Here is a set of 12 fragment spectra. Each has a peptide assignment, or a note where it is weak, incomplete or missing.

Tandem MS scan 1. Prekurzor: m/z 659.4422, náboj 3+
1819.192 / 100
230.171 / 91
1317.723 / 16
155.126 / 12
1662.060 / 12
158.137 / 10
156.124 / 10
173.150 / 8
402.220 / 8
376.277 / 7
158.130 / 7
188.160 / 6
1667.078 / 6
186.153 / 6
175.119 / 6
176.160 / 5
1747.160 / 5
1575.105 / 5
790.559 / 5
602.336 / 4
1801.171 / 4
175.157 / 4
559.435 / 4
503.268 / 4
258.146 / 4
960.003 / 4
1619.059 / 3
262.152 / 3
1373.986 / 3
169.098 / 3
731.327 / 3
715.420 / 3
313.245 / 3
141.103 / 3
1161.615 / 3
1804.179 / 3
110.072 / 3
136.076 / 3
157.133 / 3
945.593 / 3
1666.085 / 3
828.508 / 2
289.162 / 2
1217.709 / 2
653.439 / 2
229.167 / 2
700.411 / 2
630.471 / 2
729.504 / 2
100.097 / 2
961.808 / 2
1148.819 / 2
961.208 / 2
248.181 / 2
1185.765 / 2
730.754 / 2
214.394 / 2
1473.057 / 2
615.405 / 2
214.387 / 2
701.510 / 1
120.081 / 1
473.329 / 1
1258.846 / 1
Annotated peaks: y(1) (376.277), y(3) (790.559), y(6) (1373.986), y(7) (1473.057), b(2) (402.220), b(3) (503.268), b(4) (602.336), b(5) (715.420), b(6) (828.508), b(7) (1185.765), p-NH3³⁺ (653.439), intact tag (230.171)
Likeliest peptide: (tmt)-GDTVLLK(tmt)GK(tmt)K(tmt) picked at isotope +1 (fairly confident)
Formula: C79[13C]16H167N17[15N]4O22
Cleavages seen: 7 of 9
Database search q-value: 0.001
From protein: Transitional endoplasmic reticulum ATPase (VCP, P55072)

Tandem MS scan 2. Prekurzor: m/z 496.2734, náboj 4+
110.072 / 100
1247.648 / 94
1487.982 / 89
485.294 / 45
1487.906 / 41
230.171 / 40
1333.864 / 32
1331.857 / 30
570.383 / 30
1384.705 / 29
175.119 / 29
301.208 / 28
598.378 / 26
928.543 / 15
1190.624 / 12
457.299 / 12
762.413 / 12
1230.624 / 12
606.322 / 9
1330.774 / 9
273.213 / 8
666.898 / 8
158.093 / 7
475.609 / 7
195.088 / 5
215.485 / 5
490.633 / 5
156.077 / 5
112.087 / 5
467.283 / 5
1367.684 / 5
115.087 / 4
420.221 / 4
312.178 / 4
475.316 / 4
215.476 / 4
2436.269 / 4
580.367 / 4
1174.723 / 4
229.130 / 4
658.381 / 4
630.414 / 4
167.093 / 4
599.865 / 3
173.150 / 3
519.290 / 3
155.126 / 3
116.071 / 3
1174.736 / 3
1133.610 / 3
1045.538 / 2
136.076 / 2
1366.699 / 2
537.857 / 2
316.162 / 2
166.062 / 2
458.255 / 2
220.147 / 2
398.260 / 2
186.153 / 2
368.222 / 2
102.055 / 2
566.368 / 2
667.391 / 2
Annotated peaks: y(1) (175.119), y(4) (420.221), y(5) (519.290), y(6) (606.322), y(8) (762.413), y(12) (1133.610), y(13) (1190.624), y(14) (1247.648), y(15) (1384.705), b(1) (301.208), b(2) (398.260), b(3) (485.294), b(4) (598.378), b(5)²⁺ (368.222), y(1)-NH3 (158.093), y(2)-NH3 (229.130), y(3)-NH3 (316.162), y(9)-NH3²⁺ (458.255), y(14)-NH3 (1230.624), y(15)-H2O (1366.699), y(15)-NH3 (1367.684), b(3)-H2O (467.283), b(4)-H2O (580.367), a(1) (273.213), a(3) (457.299), a(4) (570.383), int HG-CO (167.093), int HG (195.088), immonium H (110.072), immonium R-NH3 (112.087), intact tag (230.171)
Likeliest peptide: (tmt)-APSIHGGSGGR(me)GVSVSSAR (fairly confident)
Formula: C79[13C]4H141N28[15N]O27
Cleavages seen: 12 of 18
From protein: Keratin, type I cytoskeletal 19 (KRT19, P08727)

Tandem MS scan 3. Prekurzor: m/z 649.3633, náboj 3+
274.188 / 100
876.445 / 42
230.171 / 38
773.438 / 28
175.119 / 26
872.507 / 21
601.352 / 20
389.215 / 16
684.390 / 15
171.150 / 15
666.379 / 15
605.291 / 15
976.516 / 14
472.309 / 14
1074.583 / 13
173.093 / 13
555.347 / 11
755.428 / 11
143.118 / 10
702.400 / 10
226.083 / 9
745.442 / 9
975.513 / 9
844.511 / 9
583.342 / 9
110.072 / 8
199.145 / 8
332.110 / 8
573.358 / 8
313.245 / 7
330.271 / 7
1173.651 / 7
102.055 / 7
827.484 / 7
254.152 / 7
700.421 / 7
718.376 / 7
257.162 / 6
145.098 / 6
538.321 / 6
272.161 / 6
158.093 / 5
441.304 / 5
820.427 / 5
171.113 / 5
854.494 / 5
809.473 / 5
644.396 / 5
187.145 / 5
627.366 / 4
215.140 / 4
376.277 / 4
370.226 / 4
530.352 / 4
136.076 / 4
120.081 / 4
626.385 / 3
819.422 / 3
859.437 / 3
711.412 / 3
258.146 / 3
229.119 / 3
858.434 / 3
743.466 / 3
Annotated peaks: y(1) (175.119), y(2) (274.188), y(3) (389.215), y(5) (605.291), y(6) (718.376), y(7) (819.422), y(8) (876.445), y(9) (975.513), y(10) (1074.583), y(11) (1173.651), b(3) (601.352), b(4) (702.400), b(5) (773.438), b(6) (872.507), y(1)-NH3 (158.093), y(2)-NH3 (257.162), y(8)-H2O (858.434), b(2)-H2O (226.083), b(3)-H2O (583.342), b(4)-H2O (684.390), b(5)-H2O (755.428), b(6)-H2O (854.494), a(1) (102.055), a(3) (573.358), a(5) (745.442), a(6) (844.511), int AV-CO (143.118), int TA-CO (145.098), int AV (171.113), int VV-CO (171.150), int TA (173.093), int TI-CO (187.145), int VV (199.145), int TI (215.140), int TAV-H2O (254.152), int VGT (258.146), int TAV (272.161), int TDD (332.110), int NK(tmt) (472.309), int K(tmt)TA (530.352), int NK(tmt)TA (644.396), intact tag (230.171)
Likeliest peptide: ENK(tmt)TAVVVGTITDDVR (confident)
Formula: C80[13C]4H145N22[15N]O29
Cleavages seen: 12 of 15
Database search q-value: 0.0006
From protein: Large ribosomal subunit protein eL18 (RPL18, Q07020)

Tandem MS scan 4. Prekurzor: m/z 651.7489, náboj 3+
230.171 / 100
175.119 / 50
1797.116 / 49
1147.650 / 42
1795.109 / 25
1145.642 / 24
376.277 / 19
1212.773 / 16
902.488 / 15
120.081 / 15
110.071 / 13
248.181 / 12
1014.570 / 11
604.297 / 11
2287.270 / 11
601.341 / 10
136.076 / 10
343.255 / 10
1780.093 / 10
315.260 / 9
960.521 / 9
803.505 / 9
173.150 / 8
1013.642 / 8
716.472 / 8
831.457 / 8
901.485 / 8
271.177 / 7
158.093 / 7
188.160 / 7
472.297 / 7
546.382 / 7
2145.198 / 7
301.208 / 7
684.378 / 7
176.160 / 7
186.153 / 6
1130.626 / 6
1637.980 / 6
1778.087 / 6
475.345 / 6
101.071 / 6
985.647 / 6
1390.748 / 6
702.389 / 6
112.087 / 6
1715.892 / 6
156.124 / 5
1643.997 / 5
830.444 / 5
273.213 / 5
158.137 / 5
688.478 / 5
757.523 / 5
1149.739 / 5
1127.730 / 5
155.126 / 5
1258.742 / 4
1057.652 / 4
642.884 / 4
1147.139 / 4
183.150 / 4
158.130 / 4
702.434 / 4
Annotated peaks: y(1) (175.119), y(7) (1149.739), b(2) (716.472), b(3) (803.505), b(5) (1013.642), y(1)-NH3 (158.093), a(2) (688.478), a(5) (985.647), immonium R-NH3 (112.087), immonium F (120.081), intact tag (230.171)
Likeliest peptide: (tmt)-K(tmt)ESPLLFK(tmt)FR picked at isotope +1 (tentative)

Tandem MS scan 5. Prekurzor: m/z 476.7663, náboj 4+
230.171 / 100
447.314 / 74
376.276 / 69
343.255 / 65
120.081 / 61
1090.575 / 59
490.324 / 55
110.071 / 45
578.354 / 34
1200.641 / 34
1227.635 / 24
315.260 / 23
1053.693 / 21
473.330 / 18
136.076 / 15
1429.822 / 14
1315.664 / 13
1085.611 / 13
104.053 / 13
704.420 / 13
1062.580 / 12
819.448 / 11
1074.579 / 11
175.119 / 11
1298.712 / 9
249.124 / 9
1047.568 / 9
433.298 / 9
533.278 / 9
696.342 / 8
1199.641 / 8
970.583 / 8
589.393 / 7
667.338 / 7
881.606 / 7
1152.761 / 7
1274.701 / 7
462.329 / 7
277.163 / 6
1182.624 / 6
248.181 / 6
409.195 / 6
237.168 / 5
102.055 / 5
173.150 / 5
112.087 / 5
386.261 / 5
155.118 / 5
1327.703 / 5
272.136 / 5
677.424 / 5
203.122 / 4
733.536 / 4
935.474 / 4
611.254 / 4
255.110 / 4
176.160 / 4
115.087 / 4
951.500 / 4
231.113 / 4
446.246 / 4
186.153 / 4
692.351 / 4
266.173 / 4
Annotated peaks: y(1) (376.276), y(2) (447.314), y(3) (578.354), y(4) (677.424), y(6) (970.583), y(7) (1085.611), y(8) (1200.641), y(9) (1315.664), b(1) (343.255), b(2) (490.324), b(3) (589.393), b(4) (704.420), b(5) (819.448), b(7) (1090.575), b(8) (1227.635), y(8)-H2O (1182.624), a(1) (315.260), a(2) (462.329), a(7) (1062.580), a(8) (1199.641), int DR (272.136), int DRH (409.195), immonium M (104.053), immonium H (110.071), immonium R-NH3 (112.087), immonium F (120.081), intact tag (230.171)
Likeliest peptide: (tmt)-IFVN(deam)DDRHVMAK(tmt) (confident)
Formula: C79[13C]8H140N20[15N]2O23S
Cleavages seen: 11 of 11
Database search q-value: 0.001
From protein: Interleukin enhancer-binding factor 3 (ILF3, Q12906)

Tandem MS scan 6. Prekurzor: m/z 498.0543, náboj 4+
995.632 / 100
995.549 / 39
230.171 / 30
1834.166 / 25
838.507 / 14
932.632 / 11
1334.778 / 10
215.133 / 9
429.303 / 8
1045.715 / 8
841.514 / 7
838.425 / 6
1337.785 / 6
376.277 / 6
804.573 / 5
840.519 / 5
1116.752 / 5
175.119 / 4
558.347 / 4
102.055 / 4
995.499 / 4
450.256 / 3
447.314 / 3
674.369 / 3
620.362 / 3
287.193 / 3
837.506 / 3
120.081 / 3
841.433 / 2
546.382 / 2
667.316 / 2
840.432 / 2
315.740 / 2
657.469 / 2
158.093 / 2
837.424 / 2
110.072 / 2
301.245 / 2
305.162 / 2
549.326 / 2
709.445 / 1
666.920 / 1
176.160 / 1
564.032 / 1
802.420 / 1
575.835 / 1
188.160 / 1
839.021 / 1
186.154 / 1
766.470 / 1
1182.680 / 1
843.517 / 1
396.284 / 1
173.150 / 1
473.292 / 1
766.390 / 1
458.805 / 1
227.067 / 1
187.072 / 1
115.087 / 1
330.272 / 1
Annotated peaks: y(1) (376.277), y(3) (804.573), y(4) (932.632), y(5) (1045.715), y(6) (1116.752), b(2) (429.303), b(3) (558.347), b(5) (802.420), a(1) (330.272), immonium E (102.055), intact tag (230.171)
Likeliest peptide: K(tmt)AEEDAALQAK(tmt)K(tmt) (leaning); else (tmt)-KAEEDAALQAK(tmt)K(tmt) (doubtful)
Too few site-determining ions to place the modification firmly.
From protein: Treacle protein (TCOF1, Q13428)

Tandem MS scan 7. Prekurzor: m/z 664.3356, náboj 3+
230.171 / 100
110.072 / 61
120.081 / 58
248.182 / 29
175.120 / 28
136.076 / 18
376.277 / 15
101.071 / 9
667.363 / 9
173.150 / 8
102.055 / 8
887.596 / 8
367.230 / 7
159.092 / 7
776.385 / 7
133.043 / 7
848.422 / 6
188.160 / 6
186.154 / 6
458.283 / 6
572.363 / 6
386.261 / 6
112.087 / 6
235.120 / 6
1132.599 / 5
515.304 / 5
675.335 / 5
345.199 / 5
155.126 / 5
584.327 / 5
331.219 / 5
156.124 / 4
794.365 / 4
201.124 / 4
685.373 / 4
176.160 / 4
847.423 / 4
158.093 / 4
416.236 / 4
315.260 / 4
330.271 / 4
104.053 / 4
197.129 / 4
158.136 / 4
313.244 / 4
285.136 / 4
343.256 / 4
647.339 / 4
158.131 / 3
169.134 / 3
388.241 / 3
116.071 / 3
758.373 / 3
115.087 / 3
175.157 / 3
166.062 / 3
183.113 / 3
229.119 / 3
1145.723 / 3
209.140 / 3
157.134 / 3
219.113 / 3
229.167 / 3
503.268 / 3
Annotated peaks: y(1) (175.120), y(2) (331.219), y(3) (388.241), b(1) (343.256), b(2) (458.283), b(3) (515.304), b(4) (675.335), b(5) (776.385), b(6) (847.423), y(1)-NH3 (158.093), y(6)-NH3 (794.365), b(5)-H2O (758.373), a(1) (315.260), a(4) (647.339), immonium E (102.055), immonium M (104.053), immonium R-NH3 (112.087), immonium F (120.081), immonium C(cam) (133.043), immonium Y (136.076), intact tag (230.171), b(6)+i (848.422)
Likeliest peptide: (tmt)-LDGC(cam)TAFALMYEGRR picked at isotope +2 (confident)
Formula: C83[13C]4H138N23[15N]O25S2
Cleavages seen: 9 of 14
From protein: Bifunctional 3'-phosphoadenosine 5'-phosphosulfate synthase 1 (PAPSS1, O43252)

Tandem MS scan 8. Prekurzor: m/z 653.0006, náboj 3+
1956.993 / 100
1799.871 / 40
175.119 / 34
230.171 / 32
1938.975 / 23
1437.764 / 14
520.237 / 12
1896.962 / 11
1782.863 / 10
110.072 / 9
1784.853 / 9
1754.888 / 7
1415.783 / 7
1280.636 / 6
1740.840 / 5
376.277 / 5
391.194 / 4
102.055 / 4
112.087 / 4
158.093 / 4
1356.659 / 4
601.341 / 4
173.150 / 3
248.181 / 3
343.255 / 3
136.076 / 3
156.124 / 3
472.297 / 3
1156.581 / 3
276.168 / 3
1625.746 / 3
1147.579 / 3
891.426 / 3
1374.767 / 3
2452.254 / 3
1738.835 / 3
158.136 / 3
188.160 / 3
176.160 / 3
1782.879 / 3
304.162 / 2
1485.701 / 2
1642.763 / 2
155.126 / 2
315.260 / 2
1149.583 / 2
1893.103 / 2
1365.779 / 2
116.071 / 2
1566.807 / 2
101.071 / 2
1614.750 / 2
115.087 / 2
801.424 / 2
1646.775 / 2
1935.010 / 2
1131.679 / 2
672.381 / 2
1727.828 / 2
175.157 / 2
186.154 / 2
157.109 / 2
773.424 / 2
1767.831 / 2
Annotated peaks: y(1) (175.119), y(2) (304.162), y(3) (391.194), y(4) (520.237), y(8) (1156.581), y(10) (1356.659), y(11) (1485.701), y(12) (1614.750), b(1) (343.255), b(2) (472.297), b(3) (601.341), b(4) (672.381), b(5) (801.424), b(9) (1437.764), b(10) (1566.807), b(12) (1782.879), y(1)-H2O (157.109), y(1)-NH3 (158.093), a(1) (315.260), a(5) (773.424), a(12) (1754.888), p (1956.993), immonium E (102.055), immonium R-NH3 (112.087), intact tag (230.171)
Likeliest peptide: (tmt)-LEEAEK(tmt)AADESER with a sodium ion in place of a proton (+21.982 Da) (unlocalised) (fairly confident)

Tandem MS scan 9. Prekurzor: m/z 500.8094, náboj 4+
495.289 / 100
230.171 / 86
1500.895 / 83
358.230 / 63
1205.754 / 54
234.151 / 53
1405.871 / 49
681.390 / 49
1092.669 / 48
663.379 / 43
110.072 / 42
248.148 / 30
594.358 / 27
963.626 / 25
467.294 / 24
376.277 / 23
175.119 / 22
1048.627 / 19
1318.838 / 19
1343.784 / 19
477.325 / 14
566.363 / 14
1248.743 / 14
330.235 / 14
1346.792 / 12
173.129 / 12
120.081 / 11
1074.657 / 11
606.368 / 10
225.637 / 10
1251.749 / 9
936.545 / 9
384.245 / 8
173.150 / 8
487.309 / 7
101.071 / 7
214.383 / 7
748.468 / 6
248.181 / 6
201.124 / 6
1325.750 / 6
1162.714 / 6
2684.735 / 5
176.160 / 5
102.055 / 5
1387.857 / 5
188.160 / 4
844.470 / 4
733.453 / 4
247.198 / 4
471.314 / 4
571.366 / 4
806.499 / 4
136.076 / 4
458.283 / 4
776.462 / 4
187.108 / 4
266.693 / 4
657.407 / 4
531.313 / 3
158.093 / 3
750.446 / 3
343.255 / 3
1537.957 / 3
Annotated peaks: y(1) (376.277), y(2) (477.325), y(3) (606.368), y(4) (963.626), y(5) (1092.669), y(6) (1205.754), y(7) (1318.838), y(8) (1405.871), b(1) (358.230), b(2) (495.289), b(2)²⁺ (248.148), b(3) (594.358), b(4) (681.390), y(5)-H2O (1074.657), y(8)-H2O (1387.857), b(4)-H2O (663.379), b(5)-H2O (776.462), a(1) (330.235), a(2) (467.294), a(3) (566.363), int SI-CO (173.129), int VS (187.108), int SI (201.124), int EK(tmt) (487.309), immonium Q (101.071), immonium E (102.055), immonium H (110.072), intact tag (230.171)
Likeliest peptide: (tmt)-QHVSIIEK(tmt)ETK(tmt) picked at isotope +1 (confident)
Formula: C81[13C]12H158N19[15N]3O25
Cleavages seen: 10 of 10
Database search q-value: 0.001
From protein: Lanosterol 14-alpha demethylase (CYP51A1, Q16850)

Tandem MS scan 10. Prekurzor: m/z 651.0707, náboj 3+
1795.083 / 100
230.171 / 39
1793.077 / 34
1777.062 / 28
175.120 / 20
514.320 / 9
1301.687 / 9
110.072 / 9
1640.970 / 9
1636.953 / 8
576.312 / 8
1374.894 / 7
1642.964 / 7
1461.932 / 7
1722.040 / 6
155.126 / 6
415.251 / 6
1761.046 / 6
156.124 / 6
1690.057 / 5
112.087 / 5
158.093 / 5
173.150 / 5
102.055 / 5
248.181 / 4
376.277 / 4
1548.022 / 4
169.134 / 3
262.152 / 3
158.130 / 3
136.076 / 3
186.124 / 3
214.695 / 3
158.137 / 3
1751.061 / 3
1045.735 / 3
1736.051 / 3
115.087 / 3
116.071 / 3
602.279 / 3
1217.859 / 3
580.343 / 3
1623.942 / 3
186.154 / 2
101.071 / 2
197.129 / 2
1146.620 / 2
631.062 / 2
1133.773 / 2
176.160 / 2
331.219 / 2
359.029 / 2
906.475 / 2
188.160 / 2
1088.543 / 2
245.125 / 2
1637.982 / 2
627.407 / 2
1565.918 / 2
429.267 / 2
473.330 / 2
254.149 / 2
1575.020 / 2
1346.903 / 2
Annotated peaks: y(1) (175.120), y(2) (262.152), y(5) (576.312), b(1) (331.219), b(3) (1045.735), b(6) (1374.894), b(7) (1461.932), b(8) (1575.020), y(1)-NH3 (158.093), y(2)-NH3 (245.125), a(6) (1346.903), immonium E (102.055), immonium R-NH3 (112.087), intact tag (230.171)
Likeliest peptide: (tmt)-TK(tmt)K(tmt)SLESINSR picked at isotope +1 (fairly confident)
Formula: C76[13C]12H155N20[15N]3O25
Cleavages seen: 7 of 10
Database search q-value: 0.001
From protein: Large ribosomal subunit protein eL30 (RPL30, P62888)

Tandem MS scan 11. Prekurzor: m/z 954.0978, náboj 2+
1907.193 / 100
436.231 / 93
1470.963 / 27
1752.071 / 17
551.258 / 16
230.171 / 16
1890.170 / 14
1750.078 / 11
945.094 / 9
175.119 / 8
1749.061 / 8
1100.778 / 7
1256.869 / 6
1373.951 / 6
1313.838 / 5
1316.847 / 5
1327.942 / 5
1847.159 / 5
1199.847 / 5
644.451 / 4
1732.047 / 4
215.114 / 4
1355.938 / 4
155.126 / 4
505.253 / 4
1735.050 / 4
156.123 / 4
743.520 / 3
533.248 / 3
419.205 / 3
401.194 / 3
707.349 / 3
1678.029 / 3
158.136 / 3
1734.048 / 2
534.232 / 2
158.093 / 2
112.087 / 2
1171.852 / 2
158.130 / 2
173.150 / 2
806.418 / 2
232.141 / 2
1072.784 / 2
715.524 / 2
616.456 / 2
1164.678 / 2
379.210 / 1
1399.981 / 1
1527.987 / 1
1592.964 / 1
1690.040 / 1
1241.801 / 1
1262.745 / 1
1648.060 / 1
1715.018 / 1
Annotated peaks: y(1) (175.119), y(2) (232.141), y(3) (379.210), y(4) (436.231), y(5) (551.258), y(7) (707.349), y(8) (806.418), y(10) (1262.745), b(2) (644.451), b(3) (743.520), b(4) (1100.778), b(5) (1199.847), b(6) (1256.869), b(7) (1355.938), b(8) (1470.963), b(9) (1527.987), y(1)-NH3 (158.093), y(2)-NH3 (215.114), y(4)-NH3 (419.205), y(5)-NH3 (534.232), a(2) (616.456), a(3) (715.524), a(4) (1072.784), a(5) (1171.852), a(7) (1327.942), immonium R-NH3 (112.087), intact tag (230.171)
Likeliest peptide: (tmt)-GK(tmt)VK(tmt)VGVN(deam)GFGR picked at isotope +1 (fairly confident)
Formula: C78[13C]12H151N20[15N]3O21
Cleavages seen: 10 of 11
From protein: Glyceraldehyde-3-phosphate dehydrogenase (GAPDH, P04406)

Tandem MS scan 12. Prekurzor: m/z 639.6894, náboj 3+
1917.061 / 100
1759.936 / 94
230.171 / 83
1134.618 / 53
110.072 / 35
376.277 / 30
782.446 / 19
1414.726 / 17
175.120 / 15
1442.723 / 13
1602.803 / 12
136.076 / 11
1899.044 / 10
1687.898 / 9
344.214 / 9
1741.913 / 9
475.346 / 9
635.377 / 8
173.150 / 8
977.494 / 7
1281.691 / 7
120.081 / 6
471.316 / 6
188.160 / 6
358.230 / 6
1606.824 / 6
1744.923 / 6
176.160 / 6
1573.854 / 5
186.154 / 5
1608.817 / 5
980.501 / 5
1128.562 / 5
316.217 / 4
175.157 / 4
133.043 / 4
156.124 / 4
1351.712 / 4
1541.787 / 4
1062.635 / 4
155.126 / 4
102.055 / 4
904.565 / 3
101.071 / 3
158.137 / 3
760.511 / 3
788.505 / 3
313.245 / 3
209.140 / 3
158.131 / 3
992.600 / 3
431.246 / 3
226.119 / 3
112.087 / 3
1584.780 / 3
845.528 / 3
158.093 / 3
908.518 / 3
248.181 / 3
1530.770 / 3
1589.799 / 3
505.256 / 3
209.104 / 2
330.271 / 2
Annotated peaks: y(1) (376.277), y(2) (475.346), y(3) (635.377), y(4) (782.446), y(8) (1128.562), b(1) (344.214), b(2) (431.246), b(3) (788.505), b(4) (845.528), b(7) (1134.618), b(8) (1281.691), a(1) (316.217), a(3) (760.511), immonium F (120.081), immonium C(cam) (133.043), intact tag (230.171)
Likeliest peptide: (tmt)-NSK(tmt)GSSDFC(cam)VK(tmt) picked at isotope +1 (confident)
Formula: C74[13C]12H141N18[15N]3O25S
Cleavages seen: 8 of 10
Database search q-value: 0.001
From protein: Adenosylhomocysteinase 3 (AHCYL2, Q96HN2)

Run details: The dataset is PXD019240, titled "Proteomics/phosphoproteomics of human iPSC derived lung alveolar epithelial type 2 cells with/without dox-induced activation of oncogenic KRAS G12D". The sample was taken from Homo sapiens. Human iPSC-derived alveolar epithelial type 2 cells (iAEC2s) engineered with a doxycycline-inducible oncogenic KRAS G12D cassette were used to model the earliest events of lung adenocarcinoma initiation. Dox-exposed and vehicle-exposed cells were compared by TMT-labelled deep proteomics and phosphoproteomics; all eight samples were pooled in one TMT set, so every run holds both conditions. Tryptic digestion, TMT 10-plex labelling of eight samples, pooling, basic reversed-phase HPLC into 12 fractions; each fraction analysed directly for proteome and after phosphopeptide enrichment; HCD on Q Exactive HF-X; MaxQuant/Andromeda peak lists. Protein cleavage by trypsin. Mass spectrometer used: Q Exactive HF-X. The peak lists were processed by MaxQuant, which moves fragments of known charge to their 1+ m/z.